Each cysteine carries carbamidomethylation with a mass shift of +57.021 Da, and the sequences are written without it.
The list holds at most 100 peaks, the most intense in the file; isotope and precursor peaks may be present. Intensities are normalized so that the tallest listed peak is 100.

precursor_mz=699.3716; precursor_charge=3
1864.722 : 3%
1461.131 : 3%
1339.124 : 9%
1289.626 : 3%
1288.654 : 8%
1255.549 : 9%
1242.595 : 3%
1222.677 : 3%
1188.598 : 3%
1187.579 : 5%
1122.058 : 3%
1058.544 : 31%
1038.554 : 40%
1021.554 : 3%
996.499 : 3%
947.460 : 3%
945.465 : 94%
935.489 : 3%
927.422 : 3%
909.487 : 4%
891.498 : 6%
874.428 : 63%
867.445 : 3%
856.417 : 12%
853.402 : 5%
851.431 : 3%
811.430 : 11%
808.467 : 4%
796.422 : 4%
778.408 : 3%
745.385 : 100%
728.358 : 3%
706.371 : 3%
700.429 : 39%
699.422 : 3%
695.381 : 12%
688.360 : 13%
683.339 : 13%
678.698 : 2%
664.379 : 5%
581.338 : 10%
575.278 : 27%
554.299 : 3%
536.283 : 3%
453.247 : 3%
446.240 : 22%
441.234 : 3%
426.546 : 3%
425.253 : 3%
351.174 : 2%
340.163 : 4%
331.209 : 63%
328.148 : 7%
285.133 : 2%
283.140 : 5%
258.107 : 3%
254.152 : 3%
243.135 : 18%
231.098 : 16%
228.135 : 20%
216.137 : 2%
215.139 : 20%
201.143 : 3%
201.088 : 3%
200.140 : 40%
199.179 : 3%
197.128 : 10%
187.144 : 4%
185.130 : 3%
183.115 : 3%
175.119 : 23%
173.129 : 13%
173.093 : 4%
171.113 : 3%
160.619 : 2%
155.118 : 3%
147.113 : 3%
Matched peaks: 175.119 y1 +R | 331.209 y3 +GV | 446.240 y4 +D | 575.278 y5 +E | 688.360 y6 +I | 745.385 y7 +G | 874.428 y8 +E | 945.465 y9 +A | 1058.544 y10 +I | 1187.579 y11 +E | 1288.654 y12 +T | 228.135 b2 +NI | 695.381 b7 | 808.467 b8 +L | 1038.554 b10 +TE | 1222.677 b12 +IA | 728.358 y7-NH3 | 856.417 y8-H2O | 891.498 b9-H2O | 200.140 a2 | 171.113 GL internal | 173.093 AE-CO internal | 185.130 IA internal | 187.144 LT-CO internal | 197.128 LT-H2O internal | 201.088 AE internal | 215.139 LT internal | 231.098 TE internal | 243.135 EI internal | 258.107 AEG internal | 283.140 PGQ internal | 340.163 PGQG internal | 453.247 PGQGL internal | 201.143 a2 13C
Candidate peptides:
1) NIKPGQGLTEIAEGIEDGVR (prob. 98%)
Mods: none
Chemical formula: C89H150N26O32
Calculated monoisotopic mass: 2095.0909 Da
Matched intensity: 76%
Cleavages seen: 13 of 19
Protein: Methionine aminopeptidase 2 (BJF96_g3841, A0A2J8ELI3)
Species: Verticillium dahliae
Precursor neutral mass: 2095.093 Da
Residues the ladder does not order: N1-I2, K3-G7, G18-V19

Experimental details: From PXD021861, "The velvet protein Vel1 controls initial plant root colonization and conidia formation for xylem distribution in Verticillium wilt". Taxon: Verticillium dahliae JR2. Recorded for this sample: strain: JR2; material: mycelium; medium: potato dextrose medium; time: 72 h growth; extract: GFP-Trap affinity pull-down. Enzyme: trypsin. Instrument used: Q Exactive HF. Processing: isotope clusters collapsed and converted to charge 1; other peaks left as measured.